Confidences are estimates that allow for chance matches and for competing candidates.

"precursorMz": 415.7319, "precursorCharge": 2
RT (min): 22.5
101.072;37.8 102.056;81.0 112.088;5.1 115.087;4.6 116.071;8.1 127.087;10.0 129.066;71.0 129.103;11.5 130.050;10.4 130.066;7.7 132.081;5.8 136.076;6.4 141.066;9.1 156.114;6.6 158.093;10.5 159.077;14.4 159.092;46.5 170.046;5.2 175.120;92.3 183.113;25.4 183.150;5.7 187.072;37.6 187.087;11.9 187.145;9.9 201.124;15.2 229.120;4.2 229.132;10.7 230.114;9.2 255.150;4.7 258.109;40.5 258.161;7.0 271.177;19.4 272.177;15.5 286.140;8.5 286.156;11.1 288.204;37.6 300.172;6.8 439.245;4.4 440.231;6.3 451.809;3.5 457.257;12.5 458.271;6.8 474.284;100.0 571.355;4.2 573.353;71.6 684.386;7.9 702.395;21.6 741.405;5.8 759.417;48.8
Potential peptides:
  AGEVWLR: very strong, 99%
PTMs: none; Elemental formula: C38H59N11O10; Theoretical neutral mass: 829.4446 Da; Bond coverage: 6 of 6; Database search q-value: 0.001; Source protein: Fibroblast growth factor-binding protein 2 (FGFBP2, Q9BYJ0); Position in protein: 54-60; Precursor neutral mass: 829.449 Da; Peptide ends: one end was not made by the enzyme; Order not fixed by the main ion series: none
Annotated peaks:
101.072;37.8(a2) 102.056;81.0(imm(E)) 112.088;5.1(imm(R-NH3)) 115.087;4.6(n/a) 116.071;8.1(n/a) 127.087;10.0(n/a) 129.066;71.0(b2) 129.103;11.5(n/a) 130.050;10.4(n/a) 130.066;7.7(n/a) 132.081;5.8(n/a) 136.076;6.4(n/a) 141.066;9.1(n/a) 156.114;6.6(n/a) 158.093;10.5(y1-NH3) 159.077;14.4(internal GE-CO) 159.092;46.5(imm(W)) 170.046;5.2(n/a) 175.120;92.3(y1) 183.113;25.4(n/a) 183.150;5.7(n/a) 187.072;37.6(internal GE) 187.087;11.9(n/a) 187.145;9.9(n/a) 201.124;15.2(internal EV-CO) 229.120;4.2(internal EV) 229.132;10.7(n/a) 230.114;9.2(a3) 255.150;4.7(n/a) 258.109;40.5(b3) 258.161;7.0(internal VW-CO) 271.177;19.4(y2-NH3) 272.177;15.5(internal WL-CO) 286.140;8.5(internal GEV) 286.156;11.1(internal VW) 288.204;37.6(y2) 300.172;6.8(internal WL) 439.245;4.4(n/a) 440.231;6.3(n/a) 451.809;3.5(n/a) 457.257;12.5(y3-NH3) 458.271;6.8(n/a) 474.284;100.0(y3) 571.355;4.2(n/a) 573.353;71.6(y4) 684.386;7.9(y5-H2O) 702.395;21.6(y5) 741.405;5.8(y6-H2O) 759.417;48.8(y6)

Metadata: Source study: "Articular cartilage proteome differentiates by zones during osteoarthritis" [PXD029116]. Sample origin: Homo sapiens. Digestion enzyme: trypsin. Instrument | Q Exactive.